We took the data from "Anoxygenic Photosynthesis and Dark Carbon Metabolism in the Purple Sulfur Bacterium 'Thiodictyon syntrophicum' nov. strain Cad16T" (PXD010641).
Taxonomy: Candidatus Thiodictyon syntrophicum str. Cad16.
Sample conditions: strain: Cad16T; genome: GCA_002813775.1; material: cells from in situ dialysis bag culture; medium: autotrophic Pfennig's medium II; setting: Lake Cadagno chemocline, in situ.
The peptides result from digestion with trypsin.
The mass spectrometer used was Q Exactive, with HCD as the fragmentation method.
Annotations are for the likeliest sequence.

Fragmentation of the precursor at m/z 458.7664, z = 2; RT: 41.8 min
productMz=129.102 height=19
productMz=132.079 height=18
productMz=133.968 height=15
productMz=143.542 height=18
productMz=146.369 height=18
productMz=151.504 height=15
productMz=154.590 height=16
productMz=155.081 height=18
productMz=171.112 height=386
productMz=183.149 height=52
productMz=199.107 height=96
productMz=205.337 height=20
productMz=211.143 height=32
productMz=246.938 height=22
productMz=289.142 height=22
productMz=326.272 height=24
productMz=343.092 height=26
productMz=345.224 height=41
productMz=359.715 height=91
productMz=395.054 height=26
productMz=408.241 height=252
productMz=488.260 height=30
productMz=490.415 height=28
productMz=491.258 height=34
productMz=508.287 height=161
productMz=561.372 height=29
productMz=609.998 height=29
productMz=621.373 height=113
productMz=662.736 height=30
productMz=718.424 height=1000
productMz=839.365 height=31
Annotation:
* 171.112 = a2
* 183.149 = internal PL-CO
* 199.107 = b2
* 211.143 = internal PL
* 345.224 = y3
* 359.715 = y6++
* 408.241 = y7++
* 491.258 = y4-NH3
* 508.287 = y4
* 621.373 = y5
* 718.424 = y6
Sequence: TPPLYGIR, 0.99
Elemental formula: C43H69N11O11 | Precursor mass error: +0.5 ppm | Intensity explained: 83% | Cleavages seen: 5 of 7 | Source protein: Thioredoxin (THSYN_13120, A0A2K8U876) | Position in protein: 67-74 | Organism: Candidatus Thiodictyon | Precursor neutral mass: 915.518 Da | Residues whose order the peaks leave open: G6-R8